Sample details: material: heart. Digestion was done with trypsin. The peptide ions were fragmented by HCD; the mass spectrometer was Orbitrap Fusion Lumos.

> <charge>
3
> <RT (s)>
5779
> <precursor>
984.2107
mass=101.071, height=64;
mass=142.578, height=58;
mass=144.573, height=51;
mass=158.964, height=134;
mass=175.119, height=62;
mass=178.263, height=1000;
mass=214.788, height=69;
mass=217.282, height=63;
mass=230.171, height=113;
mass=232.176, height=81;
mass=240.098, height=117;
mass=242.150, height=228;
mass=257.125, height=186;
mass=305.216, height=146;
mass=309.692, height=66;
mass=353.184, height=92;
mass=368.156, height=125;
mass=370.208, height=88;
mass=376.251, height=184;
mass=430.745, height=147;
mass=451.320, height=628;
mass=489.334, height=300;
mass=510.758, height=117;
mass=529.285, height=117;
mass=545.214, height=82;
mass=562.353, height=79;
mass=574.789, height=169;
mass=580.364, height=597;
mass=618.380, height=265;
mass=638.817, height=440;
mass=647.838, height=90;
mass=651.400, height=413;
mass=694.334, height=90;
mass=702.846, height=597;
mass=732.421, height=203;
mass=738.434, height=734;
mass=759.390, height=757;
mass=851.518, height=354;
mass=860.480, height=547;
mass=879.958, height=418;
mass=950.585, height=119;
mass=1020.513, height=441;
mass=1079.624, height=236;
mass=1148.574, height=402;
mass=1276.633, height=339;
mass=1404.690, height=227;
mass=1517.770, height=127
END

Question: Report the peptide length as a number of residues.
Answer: Residue count: 20.

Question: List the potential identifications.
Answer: (tmtpro)-ALENQC(cam)QQQIQLIEVLSAEK(tmtpro) - 99%

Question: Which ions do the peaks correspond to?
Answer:
ion	m/z
y1	451.320
y2	580.364
y3	651.400
y4	738.434
y5	851.518
y6	950.585
y7	1079.624
b1	376.251
b2	489.334
b3	618.380
b4	732.421
b5	860.480
b6	1020.513
b7	1148.574
b8	1276.633
b9	1404.690
b10	1517.770
y2-18	562.353
internal-QI	242.150
internal-QQ	257.125
internal-QQI	370.208
internal-QC(cam)QQ	545.214
immonium Q	101.071
whole tag	305.216

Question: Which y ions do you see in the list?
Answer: y1, y2, y3, y4, y5, y6 and y7.